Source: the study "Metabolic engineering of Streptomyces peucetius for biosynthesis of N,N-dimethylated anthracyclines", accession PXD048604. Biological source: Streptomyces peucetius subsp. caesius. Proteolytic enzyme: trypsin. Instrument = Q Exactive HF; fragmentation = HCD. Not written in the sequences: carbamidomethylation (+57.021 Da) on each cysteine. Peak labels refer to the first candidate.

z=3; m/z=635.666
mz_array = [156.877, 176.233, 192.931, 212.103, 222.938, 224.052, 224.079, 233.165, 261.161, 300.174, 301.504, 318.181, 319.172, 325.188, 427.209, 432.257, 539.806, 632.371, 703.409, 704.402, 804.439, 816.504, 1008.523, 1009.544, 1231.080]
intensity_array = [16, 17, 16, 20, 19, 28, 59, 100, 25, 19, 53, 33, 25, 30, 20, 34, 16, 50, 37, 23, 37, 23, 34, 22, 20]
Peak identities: y3 at 319.17 | y4 at 432.26 | y6 at 632.37 | y7 at 703.41
Possible identities: {"DGPSAGVTMTTALASLLSGR": 0.90}
Explained intensity: 19%
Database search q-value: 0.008
Neutral mass: 1903.976 Da
Stretches of unproven order: D1-L13, S15-L16, S18-R20